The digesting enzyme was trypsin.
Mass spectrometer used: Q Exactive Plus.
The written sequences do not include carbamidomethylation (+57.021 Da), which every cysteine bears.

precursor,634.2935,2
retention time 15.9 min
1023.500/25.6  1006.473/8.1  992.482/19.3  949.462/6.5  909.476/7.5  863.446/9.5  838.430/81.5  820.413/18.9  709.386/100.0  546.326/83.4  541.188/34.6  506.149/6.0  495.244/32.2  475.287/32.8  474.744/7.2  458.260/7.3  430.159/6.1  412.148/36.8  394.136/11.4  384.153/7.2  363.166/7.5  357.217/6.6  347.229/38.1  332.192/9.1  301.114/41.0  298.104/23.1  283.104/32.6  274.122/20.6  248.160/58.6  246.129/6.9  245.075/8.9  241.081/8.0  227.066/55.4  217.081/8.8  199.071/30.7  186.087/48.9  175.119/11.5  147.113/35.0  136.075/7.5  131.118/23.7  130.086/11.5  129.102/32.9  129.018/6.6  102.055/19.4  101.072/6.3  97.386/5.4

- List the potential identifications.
  EDGQEYAQVTK - secure

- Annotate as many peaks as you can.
  y1 (147.113) | y2 (248.160) | y3 (347.229) | y4 (475.287) | y5 (546.326) | y6 (709.386) | y7 (838.430) | y9 (1023.500) | b2 (245.075) | b4 (430.159) | y1-H2O (129.102) | y1-NH3 (130.086) | y4-NH3 (458.260) | y7-H2O (820.413) | y8-NH3 (949.462) | y8-H2O 2+ (474.744) | b2-H2O (227.066) | b4-H2O (412.148) | b5-H2O (541.188) | a1 (102.055) | a2 (217.081) | int GQ (186.087) | int DGQ (301.114) | int YAQ (363.166) | imm. Q (101.072) | imm. Y (136.075)

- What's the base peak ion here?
  m/z 709.386 is due to y6, that is, the last 6 residues (YAQVTK), charge 1+.

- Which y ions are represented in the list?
  y1, y2, y3, y4, y5, y6, y7 and y9.

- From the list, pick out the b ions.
  b2 and b4.

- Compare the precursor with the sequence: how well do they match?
  Calculated m/z: 634.2937; error: -0.3 ppm.